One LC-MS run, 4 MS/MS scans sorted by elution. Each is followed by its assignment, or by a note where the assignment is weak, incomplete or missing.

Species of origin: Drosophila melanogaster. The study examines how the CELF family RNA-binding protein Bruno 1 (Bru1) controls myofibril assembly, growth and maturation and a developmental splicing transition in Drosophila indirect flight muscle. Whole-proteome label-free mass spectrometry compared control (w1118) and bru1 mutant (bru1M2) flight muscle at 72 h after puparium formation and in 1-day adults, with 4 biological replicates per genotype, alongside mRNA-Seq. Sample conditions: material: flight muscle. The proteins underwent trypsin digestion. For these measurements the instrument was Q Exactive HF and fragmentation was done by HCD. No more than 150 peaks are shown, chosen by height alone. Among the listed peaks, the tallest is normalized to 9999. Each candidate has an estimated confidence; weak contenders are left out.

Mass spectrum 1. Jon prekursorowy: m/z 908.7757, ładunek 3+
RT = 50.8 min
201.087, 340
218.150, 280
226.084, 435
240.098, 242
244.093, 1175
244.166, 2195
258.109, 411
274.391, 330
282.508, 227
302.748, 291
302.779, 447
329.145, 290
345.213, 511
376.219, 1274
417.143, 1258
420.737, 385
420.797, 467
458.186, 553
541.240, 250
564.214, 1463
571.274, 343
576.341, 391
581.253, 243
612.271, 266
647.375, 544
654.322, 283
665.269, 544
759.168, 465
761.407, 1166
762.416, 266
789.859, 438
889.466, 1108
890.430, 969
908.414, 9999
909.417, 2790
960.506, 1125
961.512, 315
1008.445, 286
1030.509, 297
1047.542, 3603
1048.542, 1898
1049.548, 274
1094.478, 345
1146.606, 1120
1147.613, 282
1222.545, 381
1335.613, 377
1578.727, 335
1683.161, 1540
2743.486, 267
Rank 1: AEQELADAHEQLNEVSAQNASISAAK
P(correct): 99%
Runners-up: none close
Calculated monoisotopic mass: 2723.2998 Da; Precursor error: +2.0 ppm; Explained intensity: 43%; Neutral mass: 2723.305 Da
Marked peaks: 201.087: b2 | 218.150: y2 | 226.084: internal NE-H2O | 240.098: internal EQ-H2O | 244.093: internal NE | 258.109: internal EQ | 329.145: b3 | 376.219: y4 | 458.186: b4 | 571.274: b5 | 576.341: y6 | 647.375: y7 | 761.407: y8 | 762.416: y8 iso1 | 789.859: b14²⁺ | 889.466: y9 | 960.506: y10 | 961.512: y10 iso1 | 1030.509: y11-NH3 | 1047.542: y11 | 1048.542: y11 iso1 | 1049.548: y11 iso2 | 1094.478: b10 | 1146.606: y12 | 1147.613: y12 iso1 | 1222.545: b11 | 1335.613: b12 | 1578.727: b14

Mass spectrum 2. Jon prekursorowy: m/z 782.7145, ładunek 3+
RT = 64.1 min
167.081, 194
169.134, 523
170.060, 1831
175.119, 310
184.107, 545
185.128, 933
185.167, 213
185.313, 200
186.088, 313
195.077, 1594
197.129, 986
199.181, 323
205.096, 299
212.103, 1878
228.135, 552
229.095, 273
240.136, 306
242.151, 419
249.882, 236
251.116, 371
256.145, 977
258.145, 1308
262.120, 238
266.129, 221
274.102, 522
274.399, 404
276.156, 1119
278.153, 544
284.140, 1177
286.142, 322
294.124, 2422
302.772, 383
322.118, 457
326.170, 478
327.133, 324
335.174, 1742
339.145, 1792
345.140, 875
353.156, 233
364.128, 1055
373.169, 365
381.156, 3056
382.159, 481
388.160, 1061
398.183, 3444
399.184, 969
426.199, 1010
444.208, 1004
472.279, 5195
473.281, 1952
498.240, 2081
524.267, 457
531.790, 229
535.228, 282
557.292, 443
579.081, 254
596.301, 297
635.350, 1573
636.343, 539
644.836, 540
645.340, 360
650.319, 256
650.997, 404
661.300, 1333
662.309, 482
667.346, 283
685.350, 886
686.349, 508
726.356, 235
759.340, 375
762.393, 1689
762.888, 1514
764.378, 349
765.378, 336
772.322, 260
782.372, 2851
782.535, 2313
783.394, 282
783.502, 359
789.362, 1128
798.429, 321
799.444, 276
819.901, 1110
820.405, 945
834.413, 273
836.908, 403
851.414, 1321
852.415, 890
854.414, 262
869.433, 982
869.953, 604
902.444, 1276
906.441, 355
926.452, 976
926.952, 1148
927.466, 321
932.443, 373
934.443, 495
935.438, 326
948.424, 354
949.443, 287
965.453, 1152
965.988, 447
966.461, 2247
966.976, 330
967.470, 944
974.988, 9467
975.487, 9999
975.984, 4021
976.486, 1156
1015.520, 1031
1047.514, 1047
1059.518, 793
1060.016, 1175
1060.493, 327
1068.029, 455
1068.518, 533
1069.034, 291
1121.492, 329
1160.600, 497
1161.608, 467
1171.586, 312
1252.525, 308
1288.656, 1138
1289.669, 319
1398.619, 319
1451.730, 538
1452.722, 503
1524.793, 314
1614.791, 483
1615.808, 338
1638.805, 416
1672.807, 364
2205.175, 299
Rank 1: NPWPNVDAH(cam)SGVLLQYYGMK
P(correct): 65%
Runners-up: something unlisted (35%)
Neutral mass: 2345.122 Da
Marked peaks: 184.107: a2 | 195.077: b2-NH3 | 212.103: b2 | 242.151: internal LQ | 256.145: internal PW-CO | 278.153: y2 | 284.140: internal PW | 286.142: internal VDA | 327.133: internal YY | 335.174: y3 | 353.156: internal AH(cam)S | 381.156: b3-NH3 | 382.159: b3-NH3 iso1 | 398.183: b3 | 399.184: b3 iso1 | 426.199: internal PNVD | 498.240: y4 | 661.300: y5 | 662.309: y5 iso1 | 762.393: y13²⁺ | 762.888: y13²⁺ iso1 | 772.322: y6-NH3 | 789.362: y6 | 819.901: y14²⁺ | 820.405: y14²⁺ iso1 | 834.413: b15-H2O²⁺ | 869.433: y15²⁺ | 902.444: y7 | 926.452: y16²⁺ | 926.952: y16²⁺ iso1 | 965.988: y17-H2O²⁺ | 966.461: y17-NH3²⁺ | 974.988: y17²⁺ | 975.487: y17²⁺ iso1 | 975.984: y17²⁺ iso2 | 976.486: y17²⁺ iso3 | 1015.520: y8 | 1059.518: y18-NH3²⁺ | 1060.016: y18-NH3²⁺ iso1 | 1068.029: y18²⁺ | 1638.805: y14

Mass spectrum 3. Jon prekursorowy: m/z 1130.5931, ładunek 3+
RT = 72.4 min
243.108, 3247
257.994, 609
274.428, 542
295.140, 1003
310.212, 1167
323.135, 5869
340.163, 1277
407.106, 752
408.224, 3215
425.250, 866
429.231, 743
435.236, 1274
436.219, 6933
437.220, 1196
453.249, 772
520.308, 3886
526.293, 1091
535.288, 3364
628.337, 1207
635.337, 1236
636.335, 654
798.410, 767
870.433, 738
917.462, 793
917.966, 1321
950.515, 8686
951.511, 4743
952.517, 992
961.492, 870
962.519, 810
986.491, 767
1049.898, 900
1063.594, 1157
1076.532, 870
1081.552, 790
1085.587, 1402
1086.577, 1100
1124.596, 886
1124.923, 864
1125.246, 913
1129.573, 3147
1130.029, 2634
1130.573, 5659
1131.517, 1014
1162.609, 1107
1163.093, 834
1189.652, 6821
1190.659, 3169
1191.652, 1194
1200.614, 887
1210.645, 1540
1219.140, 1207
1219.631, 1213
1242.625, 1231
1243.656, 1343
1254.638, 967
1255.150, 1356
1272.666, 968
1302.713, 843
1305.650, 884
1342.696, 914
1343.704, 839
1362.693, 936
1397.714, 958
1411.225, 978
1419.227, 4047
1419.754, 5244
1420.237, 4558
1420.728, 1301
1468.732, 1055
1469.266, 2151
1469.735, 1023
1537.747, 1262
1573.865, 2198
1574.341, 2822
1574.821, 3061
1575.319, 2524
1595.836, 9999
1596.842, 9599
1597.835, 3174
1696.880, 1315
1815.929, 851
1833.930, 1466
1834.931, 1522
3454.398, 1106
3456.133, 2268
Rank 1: QNPLVTDLALYDIVHTPGVAADLSHIDTK(cm)SK
P(correct): 30%
Runners-up: something unlisted (70%)
Neutral mass: 3388.757 Da
Marked peaks: 243.108: b2 | 310.212: internal PLV | 323.135: b3-NH3 | 340.163: b3 | 425.250: a4 | 435.236: b4-H2O | 436.219: b4-NH3 | 437.220: b4-NH3 iso1 | 453.249: b4 | 526.293: internal PLVTD | 535.288: b5-NH3 | 917.966: y17²⁺ | 1049.898: y29³⁺ | 1081.552: y20²⁺ | 1086.577: y9 | 1124.596: precursor-H2O³⁺ | 1124.923: precursor-H2O³⁺ iso1 | 1163.093: y21²⁺ | 1200.614: b23-NH3²⁺ | 1210.645: b11-H2O | 1243.656: b24-H2O²⁺ | 1254.638: y11-H2O | 1272.666: y11 | 1302.713: y24-H2O²⁺ | 1411.225: y26-NH3²⁺ | 1419.754: y26²⁺ | 1469.266: y27²⁺ | 1574.341: y29²⁺

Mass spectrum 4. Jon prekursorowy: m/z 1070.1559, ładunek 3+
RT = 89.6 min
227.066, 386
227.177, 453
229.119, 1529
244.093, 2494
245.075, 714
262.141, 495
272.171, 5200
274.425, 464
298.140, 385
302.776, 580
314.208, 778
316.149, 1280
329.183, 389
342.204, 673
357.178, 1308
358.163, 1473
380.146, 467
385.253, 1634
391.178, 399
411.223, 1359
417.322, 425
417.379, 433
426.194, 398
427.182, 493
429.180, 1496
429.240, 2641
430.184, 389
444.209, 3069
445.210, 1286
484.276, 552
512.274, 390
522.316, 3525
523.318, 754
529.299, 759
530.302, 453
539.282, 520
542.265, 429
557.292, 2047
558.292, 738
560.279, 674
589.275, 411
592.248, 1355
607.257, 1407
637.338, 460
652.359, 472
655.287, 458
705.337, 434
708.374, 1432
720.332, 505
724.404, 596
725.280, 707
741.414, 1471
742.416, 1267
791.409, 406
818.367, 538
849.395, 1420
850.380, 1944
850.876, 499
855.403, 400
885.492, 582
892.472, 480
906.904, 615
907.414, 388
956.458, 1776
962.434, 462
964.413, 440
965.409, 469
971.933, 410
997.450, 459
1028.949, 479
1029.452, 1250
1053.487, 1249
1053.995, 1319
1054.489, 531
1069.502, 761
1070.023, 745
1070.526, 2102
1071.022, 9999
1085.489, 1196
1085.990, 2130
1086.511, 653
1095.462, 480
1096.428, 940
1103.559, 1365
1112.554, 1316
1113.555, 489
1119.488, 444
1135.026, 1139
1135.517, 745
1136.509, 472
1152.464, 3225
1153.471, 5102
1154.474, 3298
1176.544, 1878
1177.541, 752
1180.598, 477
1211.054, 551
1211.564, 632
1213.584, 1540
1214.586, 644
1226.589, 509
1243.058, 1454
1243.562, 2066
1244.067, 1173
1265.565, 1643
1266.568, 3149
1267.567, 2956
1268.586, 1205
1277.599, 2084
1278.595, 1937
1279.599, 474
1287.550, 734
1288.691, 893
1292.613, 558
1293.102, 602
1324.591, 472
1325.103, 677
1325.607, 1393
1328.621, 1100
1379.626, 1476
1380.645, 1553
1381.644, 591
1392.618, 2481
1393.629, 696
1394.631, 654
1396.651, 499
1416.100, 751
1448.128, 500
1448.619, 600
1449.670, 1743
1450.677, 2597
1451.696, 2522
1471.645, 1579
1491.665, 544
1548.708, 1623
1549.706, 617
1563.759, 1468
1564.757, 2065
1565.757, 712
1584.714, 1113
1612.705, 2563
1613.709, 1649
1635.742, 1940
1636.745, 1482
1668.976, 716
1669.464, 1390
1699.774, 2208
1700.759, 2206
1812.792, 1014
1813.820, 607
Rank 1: SLIDMYSEVLDELSGYDTGYTM(ox)ADHLPR picked at isotope +1
P(correct): 99%
Runners-up: none close
Calculated monoisotopic mass: 3206.4424 Da; Explained intensity: 42%; Neutral mass: 3207.446 Da (M+1 peak)
Marked peaks: 272.171: y2 | 298.140: internal SEV-H2O | 314.208: b3 | 316.149: internal SEV | 342.204: internal LID | 358.163: internal LDE | 380.146: internal YSE | 385.253: y3 | 411.223: b4-H2O | 429.240: b4 | 522.316: y4 | 523.318: y4 iso1 | 542.265: b5-H2O | 560.279: b5 | 637.338: y5 | 705.337: b6-H2O | 708.374: y6 | 791.409: y7-CH4SO | 818.367: y15-CH4SO²⁺ | 850.380: y15²⁺ | 850.876: y15²⁺ iso1 | 855.403: y7 | 906.904: y16²⁺ | 956.458: y8 | 962.434: y17-H2O²⁺ | 1028.949: y18²⁺ | 1029.452: y18²⁺ iso1 | 1053.487: y19-CH4SO²⁺ | 1053.995: y19-CH4SO²⁺ iso1 | 1054.489: y19-CH4SO²⁺ iso2 | 1085.489: y19²⁺ | 1085.990: y19²⁺ iso1 | 1135.026: y20²⁺ | 1176.544: y10 | 1177.541: y10 iso1 | 1211.054: y22-CH4SO²⁺ | 1211.564: y22-CH4SO²⁺ iso1 | 1243.058: y22²⁺ | 1243.562: y22²⁺ iso1 | 1244.067: y22²⁺ iso2 | 1266.568: b11 | 1267.567: b11 iso1 | 1277.599: y11 | 1278.595: y11 iso1 | 1279.599: y11 iso2 | 1324.591: y23²⁺ | 1325.103: y23²⁺ iso1 | 1325.607: y23²⁺ iso2 | 1328.621: y12-CH4SO | 1392.618: y12 | 1393.629: y12 iso1 | 1394.631: y12 iso2 | 1548.708: y14-CH4SO | 1549.706: y14-CH4SO iso1 | 1612.705: y14 | 1613.709: y14 iso1 | 1635.742: y15-CH4SO | 1636.745: y15-CH4SO iso1 | 1812.792: y16